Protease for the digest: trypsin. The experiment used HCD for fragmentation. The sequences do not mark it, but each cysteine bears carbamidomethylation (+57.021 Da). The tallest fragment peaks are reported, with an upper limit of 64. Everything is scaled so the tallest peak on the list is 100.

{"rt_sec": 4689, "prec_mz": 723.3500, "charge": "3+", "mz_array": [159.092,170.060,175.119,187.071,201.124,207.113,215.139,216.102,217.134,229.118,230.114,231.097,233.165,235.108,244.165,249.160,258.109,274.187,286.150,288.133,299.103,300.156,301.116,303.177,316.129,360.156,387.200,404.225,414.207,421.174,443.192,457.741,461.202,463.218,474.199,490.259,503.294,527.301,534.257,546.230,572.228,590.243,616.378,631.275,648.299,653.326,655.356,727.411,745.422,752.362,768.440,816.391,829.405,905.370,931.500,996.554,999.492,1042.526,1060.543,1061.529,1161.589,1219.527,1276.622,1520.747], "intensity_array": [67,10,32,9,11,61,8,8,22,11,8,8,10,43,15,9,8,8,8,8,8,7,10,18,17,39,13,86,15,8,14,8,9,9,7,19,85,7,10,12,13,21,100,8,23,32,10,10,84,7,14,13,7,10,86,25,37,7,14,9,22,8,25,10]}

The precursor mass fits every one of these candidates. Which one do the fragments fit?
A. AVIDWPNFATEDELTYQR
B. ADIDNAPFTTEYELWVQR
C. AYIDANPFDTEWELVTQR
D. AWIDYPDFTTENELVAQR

Option C: AYIDANPFDTEWELVTQR. b and y ions that find a matching peak: 2 for A, 4 for B, 15 for C and 2 for D.

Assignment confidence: high, 99%
Ion assignments: 175.119 -> y1, 303.177 -> y2, 404.225 -> y3, 503.294 -> y4, 616.378 -> y5, 745.422 -> y6, 931.500 -> y7, 1060.543 -> y8, 1161.589 -> y9, 1276.622 -> y10, 1520.747 -> y12, 235.108 -> b2, 463.218 -> b4, 534.257 -> b5, 648.299 -> b6, 286.150 -> y2-NH3, 387.200 -> y3-NH3, 727.411 -> y6-H2O, 457.741 -> y7-NH3^2, 1042.526 -> y8-H2O, 752.362 -> y12-NH3^2, 631.275 -> b6-NH3, 1219.527 -> b11-H2O, 207.113 -> a2, 187.071 -> int(DA), 201.124 -> int(VT), 229.118 -> int(ID), 230.114 -> int(TQ), 231.097 -> int(TE), 288.133 -> int(EW-CO), 300.156 -> int(IDA), 301.116 -> int(DAN), 316.129 -> int(EW), 360.156 -> int(PFD), 461.202 -> int(PFDT), 474.199 -> int(NPFD), 590.243 -> int(PFDTE), 159.092 -> W immonium